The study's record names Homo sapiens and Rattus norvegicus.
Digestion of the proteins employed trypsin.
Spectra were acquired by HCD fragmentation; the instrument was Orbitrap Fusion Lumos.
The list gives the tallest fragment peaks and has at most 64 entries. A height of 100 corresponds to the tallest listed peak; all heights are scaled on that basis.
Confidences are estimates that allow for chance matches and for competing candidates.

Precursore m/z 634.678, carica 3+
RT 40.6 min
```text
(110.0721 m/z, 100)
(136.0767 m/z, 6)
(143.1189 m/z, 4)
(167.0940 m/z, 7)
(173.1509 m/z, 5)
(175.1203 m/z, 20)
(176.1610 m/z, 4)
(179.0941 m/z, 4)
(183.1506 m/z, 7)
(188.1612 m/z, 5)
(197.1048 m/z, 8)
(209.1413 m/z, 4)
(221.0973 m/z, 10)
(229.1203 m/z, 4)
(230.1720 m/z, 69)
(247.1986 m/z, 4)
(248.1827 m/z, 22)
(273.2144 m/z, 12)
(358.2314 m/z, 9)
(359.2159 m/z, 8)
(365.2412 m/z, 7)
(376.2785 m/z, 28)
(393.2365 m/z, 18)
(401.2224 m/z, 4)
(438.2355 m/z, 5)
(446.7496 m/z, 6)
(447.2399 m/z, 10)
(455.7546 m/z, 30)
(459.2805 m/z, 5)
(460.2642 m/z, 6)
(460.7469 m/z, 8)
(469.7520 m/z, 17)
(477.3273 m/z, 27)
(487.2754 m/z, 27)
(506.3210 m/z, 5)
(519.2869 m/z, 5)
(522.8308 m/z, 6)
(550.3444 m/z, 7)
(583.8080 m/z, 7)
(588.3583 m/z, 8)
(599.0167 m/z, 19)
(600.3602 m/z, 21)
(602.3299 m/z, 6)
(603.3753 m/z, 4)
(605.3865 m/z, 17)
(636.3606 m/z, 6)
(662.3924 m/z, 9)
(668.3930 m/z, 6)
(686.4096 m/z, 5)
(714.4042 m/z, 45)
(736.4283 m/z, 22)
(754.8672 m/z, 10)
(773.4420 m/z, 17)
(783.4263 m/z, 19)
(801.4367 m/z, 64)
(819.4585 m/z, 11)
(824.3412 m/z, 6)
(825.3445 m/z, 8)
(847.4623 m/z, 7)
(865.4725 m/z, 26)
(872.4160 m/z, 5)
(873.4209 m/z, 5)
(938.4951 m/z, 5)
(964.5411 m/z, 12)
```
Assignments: 110.0721 Imm-H, 230.1720 cleaved tag, 801.4367 b5, 714.4042 b4, 376.2785 y1, 487.2754 b2, 477.3273 y2, 865.4725 y5, 736.4283 y4, 600.3602 b3, 783.4263 b5-H2O, 605.3865 y3, 469.7520 b6++, 773.4420 a5, 964.5411 y6, 358.2314 b1, 588.3583 y3-NH3, 460.7469 b6-H2O++, 847.4623 y5-H2O, 583.8080 b8++, 686.4096 a4, 938.4951 b6, 459.2805 a2, 519.2869 b7++, 229.1203 int. VE
Best match: [TMT6plex]-QEINSHVEMQTK[TMT6plex]
Est. probability: 99%
Mods: a TMT 6/10/11-plex tag on the N-terminus and a TMT 6/10/11-plex tag on K12
Chemical formula: C75[13C]8H138N20[15N]2O26S
Theoretical neutral mass: 1901.0082 Da
Share of listed intensity explained: 64%
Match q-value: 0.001
From protein: Thyroxine-binding globulin (SERPINA7, P05543)
Position in protein: 171-182
Species: Homo sapiens
Measured neutral mass: 1901.012 Da
Residues whose order the peaks leave open: none